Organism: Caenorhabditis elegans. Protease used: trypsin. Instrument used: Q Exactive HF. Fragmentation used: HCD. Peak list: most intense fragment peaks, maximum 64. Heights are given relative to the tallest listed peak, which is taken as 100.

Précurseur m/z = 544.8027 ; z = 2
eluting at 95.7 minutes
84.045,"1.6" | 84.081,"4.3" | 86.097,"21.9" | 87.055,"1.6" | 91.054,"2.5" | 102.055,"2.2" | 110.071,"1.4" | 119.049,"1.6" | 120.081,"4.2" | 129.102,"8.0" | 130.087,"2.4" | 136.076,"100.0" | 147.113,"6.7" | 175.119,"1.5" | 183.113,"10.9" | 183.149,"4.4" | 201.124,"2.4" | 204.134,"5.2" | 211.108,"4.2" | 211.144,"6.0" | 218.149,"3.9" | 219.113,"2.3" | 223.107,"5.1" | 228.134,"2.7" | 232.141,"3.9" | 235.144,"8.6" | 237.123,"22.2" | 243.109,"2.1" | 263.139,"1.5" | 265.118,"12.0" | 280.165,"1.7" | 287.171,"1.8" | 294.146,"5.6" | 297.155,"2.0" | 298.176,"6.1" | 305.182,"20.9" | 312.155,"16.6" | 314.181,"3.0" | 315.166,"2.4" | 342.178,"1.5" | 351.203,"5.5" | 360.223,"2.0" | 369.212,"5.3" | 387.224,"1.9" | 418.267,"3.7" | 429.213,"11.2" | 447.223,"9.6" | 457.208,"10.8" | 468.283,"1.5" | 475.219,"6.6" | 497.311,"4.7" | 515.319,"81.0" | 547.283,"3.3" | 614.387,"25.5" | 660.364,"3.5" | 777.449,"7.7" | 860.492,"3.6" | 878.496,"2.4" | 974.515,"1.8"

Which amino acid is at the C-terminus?
Lysine [K].

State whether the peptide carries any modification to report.
Yes, it has cyclisation to pyroglutamate on the N-terminus.

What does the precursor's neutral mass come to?
1087.591 Da, from (m/z − 1.00728) × 2.

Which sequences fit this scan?
[-17.0265]-QVTYVPLSAK
Match probability: 99%

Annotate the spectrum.
136.076 (immonium Y), 515.319 (y5), 614.387 (y6), 237.123 (int TY-CO), 86.097 (immonium L/I), 305.182 (y3), 312.155 (b3), 265.118 (int TY), 183.113 (a2), 457.208 (b4-H2O), 447.223 (a4), 235.144 (int YV-CO), 129.102 (y1-H2O), 777.449 (y7), 147.113 (y1), 475.219 (b4), 298.176 (int PLS), 211.144 (int PL), 294.146 (b3-H2O), 369.212 (int PLSA), 497.311 (y5-H2O), 183.149 (int PL-CO), 84.081 (immonium K-NH3), 211.108 (b2), 218.149 (y2), 418.267 (y4), 860.492 (y8-H2O), 201.124 (y2-NH3), 130.087 (y1-NH3), 878.496 (y8), 287.171 (y3-H2O), 280.165 (int PLS-H2O), 84.045 (a1), 263.139 (int YV)

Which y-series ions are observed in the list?
y1, y2, y3, y4, y5, y6, y7 and y8.

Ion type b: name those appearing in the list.
b2, b3 and b4.